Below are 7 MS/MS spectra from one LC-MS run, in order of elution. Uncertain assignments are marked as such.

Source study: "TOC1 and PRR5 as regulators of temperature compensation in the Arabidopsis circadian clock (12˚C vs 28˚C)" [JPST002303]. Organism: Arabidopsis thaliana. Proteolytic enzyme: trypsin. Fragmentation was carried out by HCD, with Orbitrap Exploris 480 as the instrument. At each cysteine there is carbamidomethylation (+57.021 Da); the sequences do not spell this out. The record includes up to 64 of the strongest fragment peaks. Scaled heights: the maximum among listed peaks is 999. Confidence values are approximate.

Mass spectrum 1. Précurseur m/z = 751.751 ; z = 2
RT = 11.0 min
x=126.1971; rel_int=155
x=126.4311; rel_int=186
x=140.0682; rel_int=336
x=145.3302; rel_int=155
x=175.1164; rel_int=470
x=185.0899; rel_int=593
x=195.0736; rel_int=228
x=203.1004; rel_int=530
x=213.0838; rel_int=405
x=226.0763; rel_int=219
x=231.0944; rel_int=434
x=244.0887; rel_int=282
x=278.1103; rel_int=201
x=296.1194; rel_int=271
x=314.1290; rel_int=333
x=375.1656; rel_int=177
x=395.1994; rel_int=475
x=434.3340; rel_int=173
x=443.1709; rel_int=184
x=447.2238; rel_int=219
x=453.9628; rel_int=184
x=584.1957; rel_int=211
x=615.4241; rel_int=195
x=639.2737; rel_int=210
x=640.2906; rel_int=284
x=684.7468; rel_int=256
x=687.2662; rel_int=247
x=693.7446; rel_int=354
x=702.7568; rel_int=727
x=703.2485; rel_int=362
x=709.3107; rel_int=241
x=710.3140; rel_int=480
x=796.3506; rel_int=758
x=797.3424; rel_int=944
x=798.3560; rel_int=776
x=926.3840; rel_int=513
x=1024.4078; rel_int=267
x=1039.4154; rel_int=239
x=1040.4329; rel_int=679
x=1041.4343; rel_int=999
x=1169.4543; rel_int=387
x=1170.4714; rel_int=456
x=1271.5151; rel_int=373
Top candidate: no reliable match

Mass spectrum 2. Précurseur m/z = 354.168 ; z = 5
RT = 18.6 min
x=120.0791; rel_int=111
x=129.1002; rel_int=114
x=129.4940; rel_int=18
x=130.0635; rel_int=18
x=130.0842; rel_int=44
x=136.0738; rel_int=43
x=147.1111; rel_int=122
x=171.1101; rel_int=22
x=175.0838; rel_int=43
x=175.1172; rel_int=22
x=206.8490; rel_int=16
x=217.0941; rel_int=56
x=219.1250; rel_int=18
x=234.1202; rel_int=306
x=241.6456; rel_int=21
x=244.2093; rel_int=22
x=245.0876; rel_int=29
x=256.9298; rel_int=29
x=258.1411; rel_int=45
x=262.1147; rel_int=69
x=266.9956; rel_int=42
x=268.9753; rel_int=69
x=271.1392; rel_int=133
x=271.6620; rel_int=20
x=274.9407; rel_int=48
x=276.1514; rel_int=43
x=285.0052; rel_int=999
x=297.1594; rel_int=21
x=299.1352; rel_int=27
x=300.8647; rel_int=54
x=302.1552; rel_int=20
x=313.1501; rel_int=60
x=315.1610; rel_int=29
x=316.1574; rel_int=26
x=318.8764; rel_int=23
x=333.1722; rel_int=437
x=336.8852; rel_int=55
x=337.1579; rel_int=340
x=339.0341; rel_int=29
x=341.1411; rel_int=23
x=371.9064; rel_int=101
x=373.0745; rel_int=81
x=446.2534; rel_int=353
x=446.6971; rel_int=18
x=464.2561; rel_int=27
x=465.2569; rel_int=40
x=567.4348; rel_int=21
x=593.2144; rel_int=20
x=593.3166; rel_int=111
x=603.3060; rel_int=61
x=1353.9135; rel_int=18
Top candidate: none found

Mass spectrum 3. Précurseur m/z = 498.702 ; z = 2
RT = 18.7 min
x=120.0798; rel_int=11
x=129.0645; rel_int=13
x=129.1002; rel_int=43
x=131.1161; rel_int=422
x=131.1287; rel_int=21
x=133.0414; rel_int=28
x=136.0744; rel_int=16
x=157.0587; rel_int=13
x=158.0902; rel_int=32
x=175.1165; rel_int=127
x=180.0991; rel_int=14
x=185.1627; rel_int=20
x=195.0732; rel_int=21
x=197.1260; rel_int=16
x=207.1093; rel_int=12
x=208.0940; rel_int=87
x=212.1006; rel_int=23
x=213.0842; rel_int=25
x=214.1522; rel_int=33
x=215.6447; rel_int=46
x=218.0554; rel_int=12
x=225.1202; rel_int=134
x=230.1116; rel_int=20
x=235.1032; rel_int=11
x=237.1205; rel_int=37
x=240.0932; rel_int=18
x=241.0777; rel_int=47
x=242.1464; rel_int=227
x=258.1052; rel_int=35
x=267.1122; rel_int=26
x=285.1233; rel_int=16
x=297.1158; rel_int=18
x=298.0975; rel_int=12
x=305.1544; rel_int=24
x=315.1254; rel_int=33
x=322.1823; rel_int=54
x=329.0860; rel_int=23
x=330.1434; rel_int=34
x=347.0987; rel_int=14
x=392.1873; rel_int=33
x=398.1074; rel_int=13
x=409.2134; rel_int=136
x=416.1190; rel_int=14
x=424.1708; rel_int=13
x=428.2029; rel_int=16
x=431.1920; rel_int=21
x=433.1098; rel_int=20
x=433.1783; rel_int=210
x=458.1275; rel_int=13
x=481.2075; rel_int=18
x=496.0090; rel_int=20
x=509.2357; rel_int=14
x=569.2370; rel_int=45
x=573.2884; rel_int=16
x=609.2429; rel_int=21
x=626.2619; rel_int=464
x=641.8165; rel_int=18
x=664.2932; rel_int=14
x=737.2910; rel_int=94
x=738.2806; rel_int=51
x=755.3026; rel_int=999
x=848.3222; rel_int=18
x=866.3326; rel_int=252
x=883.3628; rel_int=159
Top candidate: unknown

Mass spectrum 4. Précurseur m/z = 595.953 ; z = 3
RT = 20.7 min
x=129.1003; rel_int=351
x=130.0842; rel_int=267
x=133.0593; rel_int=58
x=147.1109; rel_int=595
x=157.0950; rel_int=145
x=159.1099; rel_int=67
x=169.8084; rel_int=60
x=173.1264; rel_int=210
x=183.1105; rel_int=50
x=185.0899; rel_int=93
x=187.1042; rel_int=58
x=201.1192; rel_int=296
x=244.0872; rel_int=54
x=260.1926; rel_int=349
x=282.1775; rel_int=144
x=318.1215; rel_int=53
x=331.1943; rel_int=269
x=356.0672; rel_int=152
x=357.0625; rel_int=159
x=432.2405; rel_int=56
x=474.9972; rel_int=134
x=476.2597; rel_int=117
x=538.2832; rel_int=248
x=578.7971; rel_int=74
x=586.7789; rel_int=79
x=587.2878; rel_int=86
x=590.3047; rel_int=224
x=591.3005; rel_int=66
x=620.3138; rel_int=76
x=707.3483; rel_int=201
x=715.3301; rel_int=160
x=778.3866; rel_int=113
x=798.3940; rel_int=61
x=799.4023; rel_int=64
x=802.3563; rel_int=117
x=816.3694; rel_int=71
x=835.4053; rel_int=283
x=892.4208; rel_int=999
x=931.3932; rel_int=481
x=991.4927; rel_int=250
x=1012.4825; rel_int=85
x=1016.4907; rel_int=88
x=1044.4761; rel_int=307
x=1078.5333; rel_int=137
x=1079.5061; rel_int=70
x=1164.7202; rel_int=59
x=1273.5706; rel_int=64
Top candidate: no peptide assigned

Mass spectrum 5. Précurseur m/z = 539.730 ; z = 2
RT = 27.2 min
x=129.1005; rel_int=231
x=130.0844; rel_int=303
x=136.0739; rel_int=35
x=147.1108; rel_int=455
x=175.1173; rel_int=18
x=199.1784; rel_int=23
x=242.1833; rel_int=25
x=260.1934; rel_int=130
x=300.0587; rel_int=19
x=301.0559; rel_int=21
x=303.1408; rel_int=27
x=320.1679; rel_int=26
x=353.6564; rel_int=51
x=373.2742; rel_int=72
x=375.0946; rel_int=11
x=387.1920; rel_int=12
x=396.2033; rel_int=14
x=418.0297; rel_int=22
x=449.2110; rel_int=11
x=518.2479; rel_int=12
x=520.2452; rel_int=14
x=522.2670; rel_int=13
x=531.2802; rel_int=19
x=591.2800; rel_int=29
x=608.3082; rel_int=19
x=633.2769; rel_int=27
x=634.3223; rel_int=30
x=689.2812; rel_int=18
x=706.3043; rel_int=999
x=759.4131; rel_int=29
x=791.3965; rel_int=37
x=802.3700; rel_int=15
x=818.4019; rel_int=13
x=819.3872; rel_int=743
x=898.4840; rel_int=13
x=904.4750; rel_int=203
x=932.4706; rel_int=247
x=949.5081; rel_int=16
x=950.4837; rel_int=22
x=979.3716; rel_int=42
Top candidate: no reliable match

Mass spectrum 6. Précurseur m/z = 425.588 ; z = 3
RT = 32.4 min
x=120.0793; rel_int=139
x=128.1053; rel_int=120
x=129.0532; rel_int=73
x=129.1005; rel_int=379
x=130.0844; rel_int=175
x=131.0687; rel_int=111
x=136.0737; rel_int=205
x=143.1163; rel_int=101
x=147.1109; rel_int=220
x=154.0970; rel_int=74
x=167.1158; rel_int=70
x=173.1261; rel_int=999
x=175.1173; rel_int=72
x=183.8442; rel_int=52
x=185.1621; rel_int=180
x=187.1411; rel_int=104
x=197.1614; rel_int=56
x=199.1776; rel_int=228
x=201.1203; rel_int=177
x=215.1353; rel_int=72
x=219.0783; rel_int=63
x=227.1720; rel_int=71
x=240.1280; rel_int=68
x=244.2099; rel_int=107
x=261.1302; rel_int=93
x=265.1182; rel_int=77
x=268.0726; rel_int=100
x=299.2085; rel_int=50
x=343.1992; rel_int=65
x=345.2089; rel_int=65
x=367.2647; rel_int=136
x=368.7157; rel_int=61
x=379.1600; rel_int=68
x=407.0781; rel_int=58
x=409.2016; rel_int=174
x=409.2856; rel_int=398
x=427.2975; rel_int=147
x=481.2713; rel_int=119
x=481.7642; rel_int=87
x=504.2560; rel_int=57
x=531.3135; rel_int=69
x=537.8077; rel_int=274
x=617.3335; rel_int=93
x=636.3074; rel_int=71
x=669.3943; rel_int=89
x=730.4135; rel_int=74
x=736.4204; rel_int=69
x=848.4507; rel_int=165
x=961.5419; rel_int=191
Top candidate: TVILYRPSPTK (confidence 90%)
Annotation: a2 173.1261 | y1-H2O 129.1005 | y9++ 537.8077 | internal-IL-CO 199.1776 | y1 147.1109 | Y immonium 136.0737 | y8 961.5419 | b2 201.1203 | y1-NH3 130.0844 | y7 848.4507 | y8++ 481.2713 | internal-IL 227.1720 | y6++ 343.1992 | y3 345.2089

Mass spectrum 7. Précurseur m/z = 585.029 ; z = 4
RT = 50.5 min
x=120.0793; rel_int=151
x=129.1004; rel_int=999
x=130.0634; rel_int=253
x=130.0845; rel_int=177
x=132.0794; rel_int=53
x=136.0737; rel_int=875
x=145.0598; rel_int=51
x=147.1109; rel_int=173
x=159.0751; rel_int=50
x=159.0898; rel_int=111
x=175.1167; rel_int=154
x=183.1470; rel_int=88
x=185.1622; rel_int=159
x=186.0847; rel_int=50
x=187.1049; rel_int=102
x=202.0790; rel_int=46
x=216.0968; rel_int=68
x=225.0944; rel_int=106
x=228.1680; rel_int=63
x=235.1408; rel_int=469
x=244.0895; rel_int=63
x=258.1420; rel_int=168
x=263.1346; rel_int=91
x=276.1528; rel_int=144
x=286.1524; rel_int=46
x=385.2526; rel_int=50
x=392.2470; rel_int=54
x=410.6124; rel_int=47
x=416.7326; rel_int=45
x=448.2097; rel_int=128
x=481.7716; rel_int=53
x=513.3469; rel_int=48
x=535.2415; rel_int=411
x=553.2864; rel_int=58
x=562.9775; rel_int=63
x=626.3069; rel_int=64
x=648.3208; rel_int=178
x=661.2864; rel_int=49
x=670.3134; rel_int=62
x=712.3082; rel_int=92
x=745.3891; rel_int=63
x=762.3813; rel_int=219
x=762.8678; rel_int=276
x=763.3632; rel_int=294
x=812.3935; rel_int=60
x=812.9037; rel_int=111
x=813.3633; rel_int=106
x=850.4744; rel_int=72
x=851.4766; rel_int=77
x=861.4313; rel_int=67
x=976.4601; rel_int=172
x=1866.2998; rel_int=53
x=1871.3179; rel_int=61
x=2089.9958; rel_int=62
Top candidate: no reliable match